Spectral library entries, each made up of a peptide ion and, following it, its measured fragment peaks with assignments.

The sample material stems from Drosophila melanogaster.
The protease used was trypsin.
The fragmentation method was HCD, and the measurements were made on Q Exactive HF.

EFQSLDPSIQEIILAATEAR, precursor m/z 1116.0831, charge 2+
-----
(101.07, 57) immonium Q
(102.06, 8) a1
(110.07, 20)
(120.08, 49) immonium F
(129.10, 40)
(136.08, 45)
(147.11, 9)
(159.09, 15)
(169.10, 16)
(175.12, 8) y1
(186.12, 8)
(187.07, 9)
(198.09, 10)
(201.09, 10)
(201.12, 17)
(212.10, 15)
(216.10, 9)
(217.08, 20)
(226.12, 8)
(227.10, 10)
(229.12, 8)
(231.11, 20)
(242.15, 18)
(245.08, 44)
(246.16, 9) y2
(249.12, 10) a2
(259.11, 26) b2-H2O
(262.15, 8)
(268.16, 15)
(276.13, 10)
(303.18, 17)
(312.15, 17)
(358.16, 20)
(371.19, 10) int. IQE
(387.16, 38) b3-H2O
(405.18, 19) b3
(444.21, 18)
(456.19, 24)
(474.20, 20) b4-H2O
(500.24, 8)
(547.28, 22) y5
(557.25, 27)
(618.32, 29) y6
(629.28, 10)
(731.40, 28) y7
(844.48, 20) y8
(889.42, 8)
(890.42, 8)
(927.45, 20)
(942.45, 8)
(960.46, 10)
(1031.49, 10)
(1032.49, 10)
(1086.61, 9) y10
(1214.69, 35) y11
(1215.65, 20)
(1225.13, 8)
(1231.57, 10)
(1361.62, 9)
(1489.65, 17)
(1511.84, 87) y14
(1512.84, 100) y14 13C
(1626.84, 25) y15
(1627.83, 29) y15 13C
-----
Est. probability: 99%

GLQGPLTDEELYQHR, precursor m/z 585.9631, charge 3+
-----
(101.07, 64) immonium Q
(102.06, 20) immonium E
(104.05, 12)
(110.07, 79) immonium H
(120.08, 57)
(127.09, 20)
(129.10, 100)
(130.09, 21)
(131.12, 9)
(136.08, 56) immonium Y
(143.12, 95) a2
(147.11, 33)
(155.08, 32)
(158.09, 11) y1-NH3
(159.09, 13)
(159.11, 19)
(169.10, 8)
(170.09, 14)
(171.11, 28) b2
(173.13, 17)
(175.12, 57) y1
(183.11, 11)
(183.15, 27)
(186.09, 19)
(187.11, 8)
(199.18, 9)
(200.14, 13)
(201.12, 20)
(211.14, 11)
(212.10, 8)
(215.14, 17)
(216.10, 8)
(217.08, 11)
(228.13, 9)
(229.12, 8)
(230.08, 26)
(230.15, 9)
(237.14, 10)
(242.15, 22)
(244.17, 10)
(266.11, 21)
(272.18, 8)
(288.20, 11)
(299.17, 9) b3
(300.19, 7)
(303.18, 19)
(312.18, 16) y2
(351.20, 11)
(440.24, 20) y3
(595.78, 10) y9(2+)
(603.30, 34) y4
(716.38, 25) y5
(729.35, 8) y12(2+)
(733.37, 9)
(832.44, 10)
(845.43, 18) y6
(874.43, 8)
(927.46, 18)
(931.51, 11)
(934.51, 7)
(942.52, 12)
(974.47, 18) y7
(1089.50, 24) y8
(1190.55, 28) y9
-----
Est. probability: 99%